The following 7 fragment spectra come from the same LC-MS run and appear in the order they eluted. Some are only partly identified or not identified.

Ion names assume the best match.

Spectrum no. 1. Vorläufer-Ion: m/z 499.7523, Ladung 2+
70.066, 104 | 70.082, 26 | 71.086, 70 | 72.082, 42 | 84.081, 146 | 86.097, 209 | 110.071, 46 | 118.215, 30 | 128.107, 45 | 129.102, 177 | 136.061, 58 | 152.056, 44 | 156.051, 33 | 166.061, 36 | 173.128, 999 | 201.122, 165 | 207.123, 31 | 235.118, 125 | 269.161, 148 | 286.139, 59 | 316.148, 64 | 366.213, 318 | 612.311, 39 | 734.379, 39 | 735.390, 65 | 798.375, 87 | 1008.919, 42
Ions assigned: {"P immonium": 70.07, "V immonium": 72.08, "L/I immonium": 86.10, "H immonium": 110.07, "a2": 173.13, "b2": 201.12, "PH-CO internal": 207.12, "PH internal": 235.12, "y2": 269.16, "DAV internal": 286.14, "b3": 316.15, "y3": 366.21, "y5": 612.31, "y7-CH4SO": 734.38, "y7": 798.38}
Candidates, best first:
1) SLDAVM[Oxidation]PHL (secure)

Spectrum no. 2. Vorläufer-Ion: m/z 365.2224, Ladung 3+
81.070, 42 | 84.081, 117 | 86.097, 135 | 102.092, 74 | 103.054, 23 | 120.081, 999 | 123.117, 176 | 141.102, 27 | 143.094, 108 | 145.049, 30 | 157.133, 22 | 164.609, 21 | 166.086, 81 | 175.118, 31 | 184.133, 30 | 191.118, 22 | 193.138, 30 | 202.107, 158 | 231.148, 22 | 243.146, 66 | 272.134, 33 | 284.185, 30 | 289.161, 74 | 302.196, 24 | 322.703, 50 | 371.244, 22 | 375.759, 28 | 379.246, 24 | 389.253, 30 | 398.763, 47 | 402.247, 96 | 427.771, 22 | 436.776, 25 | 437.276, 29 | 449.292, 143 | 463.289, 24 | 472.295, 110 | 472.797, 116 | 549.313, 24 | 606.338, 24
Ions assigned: {"K-NH3 immonium": 84.08, "L/I immonium": 86.10, "F immonium": 120.08, "y1": 175.12, "y2-NH3": 272.13, "y2": 289.16, "b3-H2O": 371.24, "b3": 389.25, "y3": 402.25, "y4": 549.31, "y5": 606.34}
Candidates, best first:
1) KLFVGFLNR (secure)

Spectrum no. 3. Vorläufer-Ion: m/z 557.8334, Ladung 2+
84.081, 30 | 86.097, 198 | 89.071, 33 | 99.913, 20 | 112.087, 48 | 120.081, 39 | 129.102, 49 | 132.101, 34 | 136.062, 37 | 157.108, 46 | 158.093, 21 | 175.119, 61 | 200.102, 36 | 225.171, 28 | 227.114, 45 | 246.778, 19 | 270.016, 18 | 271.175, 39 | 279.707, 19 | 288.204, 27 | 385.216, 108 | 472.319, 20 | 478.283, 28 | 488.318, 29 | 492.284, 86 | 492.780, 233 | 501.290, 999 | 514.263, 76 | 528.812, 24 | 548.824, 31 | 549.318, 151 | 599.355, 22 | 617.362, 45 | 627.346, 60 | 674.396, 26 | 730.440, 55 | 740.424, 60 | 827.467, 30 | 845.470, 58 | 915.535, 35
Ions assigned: -
Candidates, best first: no reliable match

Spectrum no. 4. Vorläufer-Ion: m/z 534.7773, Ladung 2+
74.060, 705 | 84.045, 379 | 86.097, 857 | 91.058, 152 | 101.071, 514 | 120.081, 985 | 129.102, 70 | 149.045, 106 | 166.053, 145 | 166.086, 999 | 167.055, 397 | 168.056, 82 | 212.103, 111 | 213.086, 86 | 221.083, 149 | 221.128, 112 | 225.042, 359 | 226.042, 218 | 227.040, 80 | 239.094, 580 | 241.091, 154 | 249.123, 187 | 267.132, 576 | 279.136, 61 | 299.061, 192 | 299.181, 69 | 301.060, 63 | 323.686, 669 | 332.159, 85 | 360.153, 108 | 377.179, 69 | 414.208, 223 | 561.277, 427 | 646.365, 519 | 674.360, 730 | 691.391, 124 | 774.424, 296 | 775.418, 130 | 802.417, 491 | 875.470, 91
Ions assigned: {"T immonium": 74.06, "Q-NH3 immonium": 84.05, "L/I immonium": 86.10, "Q immonium": 101.07, "F immonium": 120.08, "y1": 166.09, "y2-H2O": 249.12, "y2": 267.13, "b3": 299.18, "y3-H2O": 377.18, "b4": 414.21, "b5": 561.28, "a6": 646.37, "b6": 674.36, "a7": 774.42, "b7": 802.42}
Candidates, best first:
1) AARDFLQTF (secure)

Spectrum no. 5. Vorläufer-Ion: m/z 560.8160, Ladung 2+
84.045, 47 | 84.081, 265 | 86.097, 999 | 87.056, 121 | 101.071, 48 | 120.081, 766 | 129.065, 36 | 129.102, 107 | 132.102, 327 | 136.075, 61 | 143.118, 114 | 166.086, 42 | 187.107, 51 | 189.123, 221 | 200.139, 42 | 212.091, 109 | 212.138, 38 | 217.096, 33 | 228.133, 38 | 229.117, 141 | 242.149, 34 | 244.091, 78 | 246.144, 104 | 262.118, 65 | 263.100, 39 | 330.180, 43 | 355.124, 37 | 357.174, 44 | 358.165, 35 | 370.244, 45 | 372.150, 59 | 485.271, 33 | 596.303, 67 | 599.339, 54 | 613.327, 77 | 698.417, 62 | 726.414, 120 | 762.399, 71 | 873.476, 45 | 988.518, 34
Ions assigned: {"E-H2O immonium": 84.05, "K-NH3 immonium": 84.08, "L/I immonium": 86.10, "y1": 132.10, "Y immonium": 136.08, "y2": 189.12, "VAG internal": 228.13, "y3-H2O": 242.15, "b5": 599.34, "b6": 762.40}
Candidates, best first:
1) KLDEIYVAGL (probable)

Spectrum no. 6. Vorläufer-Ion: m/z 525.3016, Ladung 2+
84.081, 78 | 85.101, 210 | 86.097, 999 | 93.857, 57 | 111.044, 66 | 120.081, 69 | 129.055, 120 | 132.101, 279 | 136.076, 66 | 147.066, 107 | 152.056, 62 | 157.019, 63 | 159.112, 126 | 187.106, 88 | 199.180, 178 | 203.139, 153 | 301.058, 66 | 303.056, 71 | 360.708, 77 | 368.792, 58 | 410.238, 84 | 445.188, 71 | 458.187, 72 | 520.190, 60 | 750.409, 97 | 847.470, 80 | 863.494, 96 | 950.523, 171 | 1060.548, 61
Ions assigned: {"L/I immonium": 86.10, "y1": 132.10, "Y immonium": 136.08, "a2": 159.11, "b2": 187.11, "y2": 203.14, "y6": 750.41, "b7": 847.47, "y7": 863.49, "y8": 950.52}
Candidates, best first:
1) VSLDRYLAL (outside chance)
2) VSIDRYLAL (outside chance)
3) VSLDRYLAI (outside chance)
Leucine and isoleucine cannot be told apart here.

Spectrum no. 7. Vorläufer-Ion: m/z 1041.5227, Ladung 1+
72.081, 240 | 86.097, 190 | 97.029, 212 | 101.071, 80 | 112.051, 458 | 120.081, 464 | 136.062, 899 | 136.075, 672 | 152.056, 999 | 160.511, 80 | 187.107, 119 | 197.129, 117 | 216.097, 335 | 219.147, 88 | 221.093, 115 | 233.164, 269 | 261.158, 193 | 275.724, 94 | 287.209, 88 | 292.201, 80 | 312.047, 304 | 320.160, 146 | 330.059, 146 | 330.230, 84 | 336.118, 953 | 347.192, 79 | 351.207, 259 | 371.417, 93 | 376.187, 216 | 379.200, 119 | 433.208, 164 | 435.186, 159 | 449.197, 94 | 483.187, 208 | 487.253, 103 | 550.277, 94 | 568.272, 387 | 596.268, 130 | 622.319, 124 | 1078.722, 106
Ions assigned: {"V immonium": 72.08, "L/I immonium": 86.10, "Q immonium": 101.07, "F immonium": 120.08, "Y immonium": 136.08, "a2": 233.16, "b2": 261.16, "GYV internal": 320.16, "DGY internal": 336.12, "y3": 347.19, "b3": 376.19, "b4": 433.21, "DGYV internal": 435.19, "a5": 568.27, "b5": 596.27}
Candidates, best first:
1) FLDGYVSQL (secure)

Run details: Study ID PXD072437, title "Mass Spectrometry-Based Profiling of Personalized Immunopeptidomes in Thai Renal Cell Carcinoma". The sample was taken from Homo sapiens. Recorded for this sample: material: kidney tumour tissue; clinical group: renal cell carcinoma; extract: HLA class I immunopeptides (W6/32 immunoprecipitation); fraction: 6. Proteolytic digestion was not part of the sample preparation. Instrument of acquisition: Q Exactive HF.